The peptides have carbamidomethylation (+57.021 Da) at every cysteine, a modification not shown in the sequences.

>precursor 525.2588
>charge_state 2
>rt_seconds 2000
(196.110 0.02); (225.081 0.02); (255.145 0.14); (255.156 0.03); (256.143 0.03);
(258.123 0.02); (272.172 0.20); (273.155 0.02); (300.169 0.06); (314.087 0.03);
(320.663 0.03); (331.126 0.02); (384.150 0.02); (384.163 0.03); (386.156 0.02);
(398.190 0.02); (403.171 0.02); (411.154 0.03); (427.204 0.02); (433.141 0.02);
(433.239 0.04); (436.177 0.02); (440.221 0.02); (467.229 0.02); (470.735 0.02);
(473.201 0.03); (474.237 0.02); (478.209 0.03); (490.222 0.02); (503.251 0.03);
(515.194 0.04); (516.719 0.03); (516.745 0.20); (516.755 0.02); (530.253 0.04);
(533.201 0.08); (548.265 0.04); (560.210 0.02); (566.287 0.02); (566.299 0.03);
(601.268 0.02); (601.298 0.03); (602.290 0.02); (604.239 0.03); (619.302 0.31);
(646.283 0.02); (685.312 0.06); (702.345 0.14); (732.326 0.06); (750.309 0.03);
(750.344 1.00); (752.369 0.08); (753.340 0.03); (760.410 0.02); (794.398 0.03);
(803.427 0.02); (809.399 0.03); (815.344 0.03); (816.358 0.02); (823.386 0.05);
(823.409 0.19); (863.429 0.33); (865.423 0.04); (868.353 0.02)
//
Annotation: 433.24: y4, 548.27: y5 +D, 619.30: y6 +A, 750.34: y7 +M, 863.43: y8 +L, 300.17: b2 +WL, 530.25: y5-H2O, 601.30: y6-H2O, 732.33: y7-H2O, 815.34: b7-NH3, 272.17: a2, 516.75: precursor-NH3++, 331.13: internal DNT
Assignment: WLMADNTAK (99%)
Mods: none
Chemical formula: C46H72N12O14S
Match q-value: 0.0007
Organism: Candidatus Lokiarchaeum

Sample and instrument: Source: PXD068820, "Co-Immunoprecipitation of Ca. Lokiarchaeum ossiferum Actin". Sample organism: Candidatus Lokiarchaeum ossiferum. Sample details: material: formaldehyde-crosslinked cell lysate; treatment: anti-Lokiactin antibody pull-down; extract: immunoprecipitation, on-bead digest. Proteolytic enzyme: trypsin. The data come from timsTOF HT.